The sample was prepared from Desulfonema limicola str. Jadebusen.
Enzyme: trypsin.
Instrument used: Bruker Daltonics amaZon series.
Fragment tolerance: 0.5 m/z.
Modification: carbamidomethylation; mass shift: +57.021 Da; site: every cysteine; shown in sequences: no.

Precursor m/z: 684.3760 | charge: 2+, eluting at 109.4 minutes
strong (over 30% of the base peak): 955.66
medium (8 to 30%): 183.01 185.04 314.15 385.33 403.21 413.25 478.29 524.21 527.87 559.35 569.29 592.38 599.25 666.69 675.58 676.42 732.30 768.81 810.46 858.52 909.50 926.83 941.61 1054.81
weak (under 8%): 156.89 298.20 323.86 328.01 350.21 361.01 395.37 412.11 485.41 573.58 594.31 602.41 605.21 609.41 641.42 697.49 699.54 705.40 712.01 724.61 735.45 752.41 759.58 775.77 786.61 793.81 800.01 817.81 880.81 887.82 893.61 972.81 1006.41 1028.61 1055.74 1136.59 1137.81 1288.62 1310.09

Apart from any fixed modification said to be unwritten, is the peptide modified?
Nope.

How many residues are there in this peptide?
Residue count: 13.

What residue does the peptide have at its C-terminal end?
Arginine (R)

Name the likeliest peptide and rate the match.
IAEVPVGEEVLGR, very high

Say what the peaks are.
* 759.58 = y7+
* 858.52 = y8+
* 955.66 = y9+
* 478.29 = y9++
* 1054.81 = y10+
* 527.87 = y10++
* 592.38 = y11++
* 185.04 = b2+
* 314.15 = b3+
* 413.25 = b4+
* 609.41 = b6+
* 1136.59 = b11+
* 395.37 = b4-H2O+
* 385.33 = a4+
* 675.58 = precursor-H2O++
* 1055.74 = y10+ isotope

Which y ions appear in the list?
y7, y8, y9, y10 and y11.

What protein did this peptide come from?
ATP synthase subunit alpha (atpA, A0A975GEX2), residues 94 to 106.

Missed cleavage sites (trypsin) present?
Zero missed sites.